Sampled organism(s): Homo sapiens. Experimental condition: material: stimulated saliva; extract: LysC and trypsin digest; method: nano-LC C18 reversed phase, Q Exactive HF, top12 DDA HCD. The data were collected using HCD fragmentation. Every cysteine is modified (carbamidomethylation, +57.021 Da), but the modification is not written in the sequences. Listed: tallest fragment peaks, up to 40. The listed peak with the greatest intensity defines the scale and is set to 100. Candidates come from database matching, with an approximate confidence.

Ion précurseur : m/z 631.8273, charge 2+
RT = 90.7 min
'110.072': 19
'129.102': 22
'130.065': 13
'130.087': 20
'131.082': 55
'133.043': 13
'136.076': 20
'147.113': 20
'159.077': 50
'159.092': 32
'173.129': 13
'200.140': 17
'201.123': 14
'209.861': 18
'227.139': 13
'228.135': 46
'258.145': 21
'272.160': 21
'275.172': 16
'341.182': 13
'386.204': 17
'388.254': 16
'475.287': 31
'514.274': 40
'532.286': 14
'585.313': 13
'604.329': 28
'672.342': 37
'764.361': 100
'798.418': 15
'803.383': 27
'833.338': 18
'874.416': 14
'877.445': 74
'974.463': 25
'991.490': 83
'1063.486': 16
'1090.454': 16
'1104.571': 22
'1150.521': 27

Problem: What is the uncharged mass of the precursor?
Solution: Mass (neutral) 1261.640 Da, computed as (m/z − 1.00728) × 2.

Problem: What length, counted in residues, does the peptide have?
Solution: 11 residues in total.

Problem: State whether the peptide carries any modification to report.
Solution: None.

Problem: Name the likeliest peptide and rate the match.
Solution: SALNLCESLQK, 0.99

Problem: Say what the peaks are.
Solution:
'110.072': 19 ?
'129.102': 22 y1-H2O
'130.065': 13 ?
'130.087': 20 y1-NH3
'131.082': 55 a2
'133.043': 13 imm C(cam)
'136.076': 20 ?
'147.113': 20 y1
'159.077': 50 b2
'159.092': 32 ?
'173.129': 13 internal SL-CO
'200.140': 17 internal LN-CO
'201.123': 14 internal SL
'209.861': 18 ?
'227.139': 13 ?
'228.135': 46 internal LN
'258.145': 21 y2-NH3
'272.160': 21 b3
'275.172': 16 y2
'341.182': 13 ?
'386.204': 17 b4
'388.254': 16 y3
'475.287': 31 y4
'514.274': 40 ?
'532.286': 14 ?
'585.313': 13 ?
'604.329': 28 y5
'672.342': 37 ?
'764.361': 100 y6
'798.418': 15 ?
'803.383': 27 ?
'833.338': 18 ?
'874.416': 14 ?
'877.445': 74 y7
'974.463': 25 y8-NH3
'991.490': 83 y8
'1063.486': 16 ?
'1090.454': 16 ?
'1104.571': 22 y9
'1150.521': 27 ?

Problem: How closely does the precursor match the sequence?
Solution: +5.1 ppm, based on a calculated m/z of 631.8241.

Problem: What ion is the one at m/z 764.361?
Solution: The ion y6 gives the peak at m/z 764.361; it corresponds to the last 6 residues (CESLQK), charge 1+.